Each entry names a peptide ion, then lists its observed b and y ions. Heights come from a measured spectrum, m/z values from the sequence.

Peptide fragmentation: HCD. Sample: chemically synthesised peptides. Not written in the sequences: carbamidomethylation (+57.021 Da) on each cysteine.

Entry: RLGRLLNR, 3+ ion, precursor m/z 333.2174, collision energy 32
175.119 67 y1
242.161 49 b4(2+)
270.192 15 b2
289.162 53 y2
298.703 11 b5(2+)
327.214 34 b3
355.245 19 b6(2+)
364.730 28 y6(2+)
402.246 79 y3
412.267 19 b7(2+)
421.272 100 y7(2+)
515.330 45 y4

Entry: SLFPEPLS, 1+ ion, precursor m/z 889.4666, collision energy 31
201.123 12 b2
219.134 6 y2
316.187 100 y3
348.192 9 b3
445.245 5 b4
542.282 27 y5
574.287 3 b5
689.350 8 y6

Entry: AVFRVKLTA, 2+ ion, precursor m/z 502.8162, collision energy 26
171.113 37 b2
191.103 92 y2
304.187 18 y3
407.769 49 b7(2+)
417.763 14 y7(2+)
432.282 6 y4
458.292 94 b8(2+)
467.298 57 y8(2+)
474.282 50 b4
573.351 19 b5
701.446 83 b6
814.530 100 b7
834.520 50 y7

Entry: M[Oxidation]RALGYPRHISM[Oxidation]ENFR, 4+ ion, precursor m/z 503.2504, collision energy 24
175.119 5 y1
244.636 2 b4(2+)
273.147 2 b5(2+)
322.187 6 y2
354.679 4 b6(2+)
356.658 6 y5(2+)
366.859 3 b9(3+)
375.181 4 b3
400.174 19 y6(2+)
404.554 7 b10(3+)
433.564 49 b11(3+)
434.884 21 y10(3+)
436.230 19 y3
456.716 15 y7(2+)
481.255 8 b8(2+)
482.576 15 b12(3+)
488.265 4 b4
489.238 4 y11(3+)
508.246 3 y12(3+)
525.590 15 b13(3+)
545.286 43 b5
549.785 83 b9(2+)
563.605 4 b14(3+)
565.273 29 y4
603.296 4 y9(2+)
606.327 30 b10(2+)
649.843 11 b11(2+)
651.822 100 y10(2+)
708.350 10 b6
712.308 23 y5
723.361 3 b12(2+)
733.354 4 y11(2+)
761.865 9 y12(2+)
799.340 15 y6

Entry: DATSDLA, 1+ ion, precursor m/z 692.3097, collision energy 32
187.071 69 b2
203.139 29 y2
288.119 100 b3
318.166 4 y3
375.151 13 b4
490.178 63 b5
603.262 18 b6

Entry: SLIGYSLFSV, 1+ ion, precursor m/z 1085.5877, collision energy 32
201.123 100 b2
205.118 24 y2
314.207 38 b3
352.187 23 y3
371.229 62 b4
534.292 31 b5
621.324 26 b6
734.408 8 b7

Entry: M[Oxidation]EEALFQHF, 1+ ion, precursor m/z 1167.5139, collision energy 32
277.085 17 b2
303.145 100 y2
406.128 16 b3
431.204 27 y3
477.165 45 b4
578.272 43 y4
590.249 26 b5
691.356 14 y5
762.393 10 y6
891.436 10 y7
1020.479 12 y8

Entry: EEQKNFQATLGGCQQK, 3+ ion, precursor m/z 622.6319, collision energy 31
147.113 5 y1
259.092 5 b2
275.171 5 y2
339.155 2 y6(2+)
387.151 2 b3
388.682 3 b6(2+)
395.697 6 y7(2+)
403.230 3 y3
452.712 3 b7(2+)
488.230 3 b8(2+)
538.754 2 b9(2+)
620.282 17 y5
629.289 4 b5
677.304 100 y6
776.357 4 b6
790.388 30 y7
804.402 1 y14(2+)
891.435 16 y8
904.416 2 b7
962.472 12 y9
975.453 2 b8
1076.501 1 b9